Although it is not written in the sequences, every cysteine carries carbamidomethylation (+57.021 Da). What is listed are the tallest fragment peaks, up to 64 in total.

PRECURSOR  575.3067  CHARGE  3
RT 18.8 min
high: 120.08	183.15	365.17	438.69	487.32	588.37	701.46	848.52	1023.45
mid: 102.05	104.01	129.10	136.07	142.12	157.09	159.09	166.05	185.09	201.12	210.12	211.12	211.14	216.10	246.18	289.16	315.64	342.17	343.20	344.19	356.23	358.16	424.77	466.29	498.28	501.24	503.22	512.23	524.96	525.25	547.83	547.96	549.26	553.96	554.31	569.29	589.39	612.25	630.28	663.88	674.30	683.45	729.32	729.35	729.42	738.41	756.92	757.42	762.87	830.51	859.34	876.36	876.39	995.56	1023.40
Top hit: SPTSQEVM[+15.9949]FLTIQVK
How sure: 98%
Mods: oxidation on M8
Molecular formula: C76H126N18O25S
Theoretical neutral mass: 1722.8862 Da
Mass error: +7.0 ppm
Share of listed intensity explained: 51%
Protein's organism: Bos taurus
Order taken from the database: S1-P2, T3-Q5, I12-Q13, V14-K15
Assigned peaks: F immonium 120.08; a_2 157.09; b_2 185.09; internal-SQ 216.10; y_2 246.18; internal-TIQ 343.20; y_3-H2O 356.23; y_7++ 424.77; y_4 487.32; y_8++ 498.28; b_5 501.24; y_9++ 547.83; p-H2O+++ 569.29; y_5 588.37; b_6-H2O 612.25; b_6 630.28; y_6-H2O 683.45; y_6 701.46; b_7 729.35; y_7-H2O 830.51; y_7 848.52; b_8-NH3 859.34; b_8 876.39; y_8 995.56; b_9 1023.45

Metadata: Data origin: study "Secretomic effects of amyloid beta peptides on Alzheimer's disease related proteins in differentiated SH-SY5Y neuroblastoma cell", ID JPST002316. The sample originates from Homo sapiens. Recorded for this sample: strain: SH-SY5Y; material: culture medium (secretome); differentiation: retinoic acid and BDNF; dose: 100 µg/mL; medium: DMEM with 10% FBS; method: nanoLC ZenoTOF 7600 DDA. Digestion: trypsin. Fragmentation: HCD.